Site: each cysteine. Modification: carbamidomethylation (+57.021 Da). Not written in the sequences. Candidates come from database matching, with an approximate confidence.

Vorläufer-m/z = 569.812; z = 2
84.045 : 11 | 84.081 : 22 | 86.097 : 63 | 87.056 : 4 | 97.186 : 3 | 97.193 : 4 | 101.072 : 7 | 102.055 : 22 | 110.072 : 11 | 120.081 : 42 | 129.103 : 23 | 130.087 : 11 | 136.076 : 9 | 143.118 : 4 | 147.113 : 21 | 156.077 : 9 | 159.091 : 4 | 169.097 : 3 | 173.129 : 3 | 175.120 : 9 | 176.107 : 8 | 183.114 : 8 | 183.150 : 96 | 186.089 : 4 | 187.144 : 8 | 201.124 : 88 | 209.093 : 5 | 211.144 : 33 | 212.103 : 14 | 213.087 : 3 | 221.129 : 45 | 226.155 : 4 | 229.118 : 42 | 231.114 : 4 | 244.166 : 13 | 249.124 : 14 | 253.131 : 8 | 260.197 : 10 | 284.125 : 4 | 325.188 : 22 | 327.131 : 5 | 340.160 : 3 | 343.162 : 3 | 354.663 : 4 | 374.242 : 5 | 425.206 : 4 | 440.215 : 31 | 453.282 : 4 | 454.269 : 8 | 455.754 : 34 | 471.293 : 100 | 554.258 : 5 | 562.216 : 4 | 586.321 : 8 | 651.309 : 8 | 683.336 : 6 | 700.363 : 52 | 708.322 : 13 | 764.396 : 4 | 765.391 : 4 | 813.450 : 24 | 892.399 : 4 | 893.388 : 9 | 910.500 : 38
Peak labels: 471.29: y4, 183.15: internal PI-CO, 201.12: a2, 86.10: imm(L/I), 700.36: y6, 229.12: b2, 910.50: y8, 455.75: y8(2+), 211.14: internal PI, 440.22: internal PIND, 813.45: y7, 129.10: y1-H2O, 102.06: imm(E), 325.19: internal PIN, 84.08: imm(K-NH3), 147.11: y1, 212.10: internal PN, 130.09: y1-NH3, 84.05: imm(E-H2O), 260.20: y2, 651.31: internal PINDPN, 586.32: y5, 454.27: y4-NH3, 683.34: y6-NH3, 374.24: y3, 327.13: internal NDP, 87.06: imm(N), 453.28: y4-H2O, 213.09: internal DP, 343.16: internal IND
Candidates, best first: {"VEPINDPNLK": 0.99}
Share of listed intensity explained: 74%
Cleavages seen: 8 of 9
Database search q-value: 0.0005
Measured neutral mass: 1137.609 Da
Residues whose order the peaks leave open: V1-E2

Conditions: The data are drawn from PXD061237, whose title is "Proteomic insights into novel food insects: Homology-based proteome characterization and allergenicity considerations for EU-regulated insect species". Conditions of this sample: material: dried whole insect powder. The proteins had been digested by trypsin. Mass spectrometer: Q Exactive HF.